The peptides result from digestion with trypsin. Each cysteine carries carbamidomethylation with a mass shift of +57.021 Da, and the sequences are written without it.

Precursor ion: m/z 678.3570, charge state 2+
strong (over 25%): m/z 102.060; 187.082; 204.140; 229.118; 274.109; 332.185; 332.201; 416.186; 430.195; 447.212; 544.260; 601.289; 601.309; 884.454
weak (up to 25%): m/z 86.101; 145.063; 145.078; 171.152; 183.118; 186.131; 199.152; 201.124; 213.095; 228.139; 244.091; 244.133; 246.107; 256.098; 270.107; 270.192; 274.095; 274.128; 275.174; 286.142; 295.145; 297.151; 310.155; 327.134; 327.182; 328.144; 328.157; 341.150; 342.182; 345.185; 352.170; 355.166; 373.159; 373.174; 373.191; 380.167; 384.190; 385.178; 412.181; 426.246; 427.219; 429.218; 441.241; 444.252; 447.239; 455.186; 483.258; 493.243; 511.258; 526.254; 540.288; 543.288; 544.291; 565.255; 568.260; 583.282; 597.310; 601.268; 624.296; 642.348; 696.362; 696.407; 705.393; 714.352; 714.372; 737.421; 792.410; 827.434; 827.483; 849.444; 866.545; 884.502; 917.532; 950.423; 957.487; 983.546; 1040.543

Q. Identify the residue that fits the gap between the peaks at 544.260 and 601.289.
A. The gap comes to 57.029. The residue that fits is glycine (G), residue mass 57.021.

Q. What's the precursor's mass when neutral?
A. The calculation (m/z − 1.00728) × 2 returns 1354.699 Da.

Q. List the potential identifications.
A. SGEVVGLLGPN[Deamidated]GAGK, good

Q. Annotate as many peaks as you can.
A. 145.063: b2; 204.140: y2; 244.091: internal-N[Deamidated]GA; 246.107: a3; 256.098: b3-H2O; 270.107: internal-GPN[Deamidated]; 274.109: b3; 275.174: y3; 286.142: internal-GEV; 327.134: internal-GPN[Deamidated]G; 332.185: y4; 341.150: internal-PN[Deamidated]GA; 355.166: b4-H2O; 373.174: b4; 430.195: y5-NH3; 447.212: y5; 511.258: b6-H2O; 544.260: y6; 597.310: y13-H2O 2+; 601.289: y7; 642.348: b7; 714.372: y8; 737.421: b8-H2O; 827.483: y9; 884.502: y10; 983.546: y11

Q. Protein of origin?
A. ABC transporter (AA977_03325, A0A1A9HF88, Helicobacter pylori), residues 28 to 42 (other genes whose proteins hold it: 5).

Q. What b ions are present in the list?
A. b2, b3, b4 and b7.

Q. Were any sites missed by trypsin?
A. Missed cleavages: none.